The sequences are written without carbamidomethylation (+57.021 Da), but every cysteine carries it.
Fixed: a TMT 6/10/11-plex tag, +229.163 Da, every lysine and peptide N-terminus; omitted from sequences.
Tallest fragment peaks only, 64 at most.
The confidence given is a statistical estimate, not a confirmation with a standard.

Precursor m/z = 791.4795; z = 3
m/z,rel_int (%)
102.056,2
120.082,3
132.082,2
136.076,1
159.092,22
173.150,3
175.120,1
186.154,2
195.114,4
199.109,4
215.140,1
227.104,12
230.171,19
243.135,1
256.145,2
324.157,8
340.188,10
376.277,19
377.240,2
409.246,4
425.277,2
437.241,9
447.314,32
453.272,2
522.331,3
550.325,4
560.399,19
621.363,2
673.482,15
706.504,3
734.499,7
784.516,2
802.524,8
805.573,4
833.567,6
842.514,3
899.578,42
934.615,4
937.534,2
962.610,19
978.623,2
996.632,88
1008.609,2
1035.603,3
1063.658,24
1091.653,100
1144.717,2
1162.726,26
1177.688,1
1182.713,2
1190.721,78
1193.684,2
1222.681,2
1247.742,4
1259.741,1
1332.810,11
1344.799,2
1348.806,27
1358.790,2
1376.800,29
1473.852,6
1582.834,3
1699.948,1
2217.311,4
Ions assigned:
ion	m/z
imm E	102.056
imm F	120.082
imm W	159.092
PP internal	195.114
PE-CO internal	199.109
EL-CO internal	215.140
PE internal	227.104
tag ion	230.171
EL internal	243.135
PPE internal	324.157
PEL internal	340.188
y1	376.277
b1	377.240
PPEL internal	437.241
y2	447.314
PELI internal	453.272
PPELI internal	550.325
y3	560.399
PPELIA internal	621.363
y4	673.482
a2	706.504
b2	734.499
y5-H2O	784.516
y5	802.524
a3	805.573
b3	833.567
y6	899.578
a4	934.615
b4	962.610
y7-H2O	978.623
y7	996.632
a5	1063.658
b5	1091.653
a6	1162.726
y8	1182.713
b6	1190.721
a7	1348.806
b7-H2O	1358.790
b7	1376.800
b8	1473.852
b10	1699.948
Putative IDs:
1) FKVEEVWPPELIAK - 99%
Modified residues: only the fixed ones
Molecular formula: C106[13C]12H185N20[15N]3O27
Monoisotopic mass: 2371.4124 Da
Backbone bonds with an ion: 13 of 13
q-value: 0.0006
Organism: Cupriavidus necator
Precursor neutral mass: 2371.417 Da
Order taken from the database: none

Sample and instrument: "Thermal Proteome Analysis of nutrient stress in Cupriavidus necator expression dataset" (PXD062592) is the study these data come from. Sample origin: Cupriavidus necator H16. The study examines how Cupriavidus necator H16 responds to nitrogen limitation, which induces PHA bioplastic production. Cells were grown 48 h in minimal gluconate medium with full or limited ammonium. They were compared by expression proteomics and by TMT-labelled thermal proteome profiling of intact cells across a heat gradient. Recorded for this sample: strain: H16; material: cells. The proteins had been digested by trypsin. Mass spectrometer used: Q Exactive. Charge deconvolution was applied to those fragments whose charge was readable.